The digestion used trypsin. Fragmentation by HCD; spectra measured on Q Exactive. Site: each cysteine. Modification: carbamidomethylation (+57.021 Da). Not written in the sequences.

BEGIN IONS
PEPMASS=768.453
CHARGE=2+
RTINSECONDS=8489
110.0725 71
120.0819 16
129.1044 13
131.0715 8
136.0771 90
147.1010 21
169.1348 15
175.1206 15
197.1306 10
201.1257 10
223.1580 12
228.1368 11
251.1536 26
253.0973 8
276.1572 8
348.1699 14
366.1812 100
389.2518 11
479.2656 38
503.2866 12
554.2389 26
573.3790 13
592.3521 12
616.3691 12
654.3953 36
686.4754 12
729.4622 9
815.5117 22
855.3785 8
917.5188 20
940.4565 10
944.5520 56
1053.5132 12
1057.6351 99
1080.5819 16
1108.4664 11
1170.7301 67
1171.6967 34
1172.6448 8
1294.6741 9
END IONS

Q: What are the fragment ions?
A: 175.1206 [y1 +R] | 389.2518 [y3 +TL] | 573.3790 [y5 +AL] | 815.5117 [y7 +EI] | 944.5520 [y8 +E] | 1057.6351 [y9 +L] | 1170.7301 [y10 +L] | 654.3953 [y11²⁺ +H] | 366.1812 [b3 +DLH] | 479.2656 [b4 +L] | 592.3521 [b5 +L] | 348.1699 [b3-H2O] | 201.1257 [a2] | 223.1580 [int LH-CO] | 251.1536 [int LH] | 110.0725 [H immonium]

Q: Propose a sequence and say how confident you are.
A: DLHLLEEIALTLR, 0.99

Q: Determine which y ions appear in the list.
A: y1, y3, y5, y7, y8, y9, y10 and y11.

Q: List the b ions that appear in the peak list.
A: b3, b4 and b5.

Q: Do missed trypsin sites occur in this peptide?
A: No site was missed.

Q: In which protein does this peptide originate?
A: Utrophin (UTRN, P46939), residues 1007 to 1019.